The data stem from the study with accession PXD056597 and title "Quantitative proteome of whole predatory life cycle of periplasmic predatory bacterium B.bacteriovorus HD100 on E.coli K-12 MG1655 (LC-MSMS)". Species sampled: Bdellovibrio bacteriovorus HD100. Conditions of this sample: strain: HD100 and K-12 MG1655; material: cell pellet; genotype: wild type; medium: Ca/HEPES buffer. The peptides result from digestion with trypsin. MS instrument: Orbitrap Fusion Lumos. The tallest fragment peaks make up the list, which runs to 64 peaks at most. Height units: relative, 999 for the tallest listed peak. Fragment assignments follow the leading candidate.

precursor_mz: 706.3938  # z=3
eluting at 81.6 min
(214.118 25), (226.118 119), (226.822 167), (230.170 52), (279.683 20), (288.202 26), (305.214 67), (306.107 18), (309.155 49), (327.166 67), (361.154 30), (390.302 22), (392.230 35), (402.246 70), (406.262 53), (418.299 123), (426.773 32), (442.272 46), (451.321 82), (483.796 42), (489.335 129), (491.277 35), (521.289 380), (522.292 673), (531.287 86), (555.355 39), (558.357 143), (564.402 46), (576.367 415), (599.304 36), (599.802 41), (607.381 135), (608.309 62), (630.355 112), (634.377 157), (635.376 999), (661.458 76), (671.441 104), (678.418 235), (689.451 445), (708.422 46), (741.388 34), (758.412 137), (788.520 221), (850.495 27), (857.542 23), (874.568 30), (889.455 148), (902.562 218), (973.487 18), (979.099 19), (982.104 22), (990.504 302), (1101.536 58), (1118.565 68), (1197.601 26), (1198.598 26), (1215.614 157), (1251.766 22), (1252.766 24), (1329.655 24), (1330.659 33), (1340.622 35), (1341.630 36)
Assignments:
ion	m/z
b4	689.451
b3	576.367
y8	990.504
b5	788.520
b6	902.562
y10	1215.614
y7	889.455
b3-H2O	558.357
y6	758.412
b2	489.335
b1	418.299
internal PQ	226.118
y5	630.355
b4-H2O	671.441
y4	531.287
a4	661.458
y3	402.246
y9	1118.565
internal PQT	327.166
whole tag	305.214
y10++	608.309
y9-NH3	1101.536
internal PQT-H2O	309.155
y10-NH3++	599.802
y10-H2O++	599.304
y6-NH3	741.388
y11 isotope	1330.659
internal QTM	361.154
a6	874.568
y10-H2O isotope	1198.598
y10-H2O	1197.601
y2	288.202
internal VN	214.118
y11	1329.655
a1	390.302
Proposed sequence: [+304.2071]-LASLVNPQTMQVENIR
ID confidence: high
PTMs: a TMTpro tag on the N-terminus | Calculated mass: 2116.1635 Da | Precursor mass error: -1.9 ppm | Explained intensity: 51% | Cleavages seen: 14 of 15 | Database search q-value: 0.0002 | Protein: histidine kinase (Bd3359, Q6MI20)